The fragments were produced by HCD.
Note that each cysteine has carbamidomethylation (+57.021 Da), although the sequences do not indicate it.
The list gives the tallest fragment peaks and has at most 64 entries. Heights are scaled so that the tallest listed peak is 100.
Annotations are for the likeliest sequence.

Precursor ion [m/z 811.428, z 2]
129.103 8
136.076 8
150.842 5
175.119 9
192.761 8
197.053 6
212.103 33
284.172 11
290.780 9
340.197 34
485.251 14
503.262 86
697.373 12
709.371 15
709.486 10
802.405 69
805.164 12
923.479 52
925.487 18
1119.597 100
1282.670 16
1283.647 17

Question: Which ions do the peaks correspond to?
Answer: {"284.172": "y2 +HK", "697.373": "y5 +NWL", "923.479": "y7 +PE", "1119.597": "y9 +PV", "1282.670": "y10 +Y", "212.103": "b2 +PN", "340.197": "b3 +K", "503.262": "b4 +Y", "925.487": "b8", "129.103": "y1-H2O", "485.251": "b4-H2O", "136.076": "Imm-Y"}

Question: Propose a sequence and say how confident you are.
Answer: PNKYPVPENWLHK 99%

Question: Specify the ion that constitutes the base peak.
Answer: What appears at m/z 1119.597 is y9, namely the last 9 residues (PVPENWLHK), charge 1+.

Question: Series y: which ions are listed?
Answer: y2, y5, y7, y9 and y10.